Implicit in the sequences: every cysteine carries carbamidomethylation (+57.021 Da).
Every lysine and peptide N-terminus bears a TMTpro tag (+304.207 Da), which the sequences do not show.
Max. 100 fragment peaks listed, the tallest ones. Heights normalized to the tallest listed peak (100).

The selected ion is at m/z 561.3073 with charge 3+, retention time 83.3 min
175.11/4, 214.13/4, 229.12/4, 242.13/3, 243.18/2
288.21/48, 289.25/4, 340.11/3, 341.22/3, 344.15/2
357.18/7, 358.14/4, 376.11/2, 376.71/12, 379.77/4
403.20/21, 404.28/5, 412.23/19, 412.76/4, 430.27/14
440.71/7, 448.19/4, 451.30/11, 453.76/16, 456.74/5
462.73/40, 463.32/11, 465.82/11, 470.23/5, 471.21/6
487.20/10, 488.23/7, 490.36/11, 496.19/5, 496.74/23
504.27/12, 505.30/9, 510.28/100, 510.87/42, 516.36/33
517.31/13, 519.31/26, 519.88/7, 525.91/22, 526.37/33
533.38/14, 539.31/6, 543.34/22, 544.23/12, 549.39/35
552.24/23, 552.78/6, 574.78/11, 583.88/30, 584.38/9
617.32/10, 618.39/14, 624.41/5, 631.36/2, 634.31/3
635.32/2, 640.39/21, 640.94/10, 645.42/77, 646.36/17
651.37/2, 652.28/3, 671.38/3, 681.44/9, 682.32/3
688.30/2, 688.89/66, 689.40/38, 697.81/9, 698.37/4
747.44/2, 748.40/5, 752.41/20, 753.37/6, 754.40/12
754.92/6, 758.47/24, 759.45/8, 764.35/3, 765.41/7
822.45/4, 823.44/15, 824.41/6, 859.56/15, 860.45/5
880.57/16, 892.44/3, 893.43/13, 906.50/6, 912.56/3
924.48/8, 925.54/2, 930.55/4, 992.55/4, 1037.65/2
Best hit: FGDGAATLEIDIR
How sure: 99%
Modifications: only the fixed ones | Molecular formula: C68[13C]7H121N17[15N]2O24 | Precursor mass error: -0.4 ppm | Matched intensity: 57% | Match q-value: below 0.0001 | Source protein: Medium/long-chain acyl-CoA thioesterase YigI (KY5_6622, A0A291QIM2) | Protein positions: 45-57 | Protein's organism: Streptomyces formicae | Precursor neutral mass: 1680.900 Da
Fragment assignments: 175.11 is y1 | 288.21 is y2 | 379.77 is y6^2 | 403.20 is y3 | 404.28 is y3+i | 412.23 is b6^2 | 430.27 is y7^2 | 453.76 is b7-H2O^2 | 462.73 is b7^2 | 465.82 is y8^2 | 510.28 is b8-H2O^2 | 516.36 is y4 | 517.31 is y4+i | 519.31 is b8^2 | 574.78 is b9-H2O^2 | 583.88 is b9^2 | 624.41 is b3 | 640.39 is b10^2 | 645.42 is y5 | 646.36 is y5+i | 681.44 is b4 | 682.32 is b4+i | 688.89 is b11-H2O^2 | 697.81 is b11^2 | 752.41 is b5 | 753.37 is b5+i | 754.40 is b12^2 | 758.47 is y6 | 759.45 is y6+i | 823.44 is b6 | 824.41 is b6+i | 859.56 is y7 | 860.45 is y7+i | 906.50 is b7-H2O | 912.56 is y8-H2O | 924.48 is b7 | 925.54 is b7+i | 930.55 is y8 | 1037.65 is b8

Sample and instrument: The sample was prepared from Streptomyces formicae. Sample conditions: material: whole-cell biomass; medium: SFM agar; time: 5 days growth. Protein cleavage by trypsin. How were the spectra acquired? On Orbitrap Eclipse, using CID. Expect fragment mass errors of up to 0.5 m/z.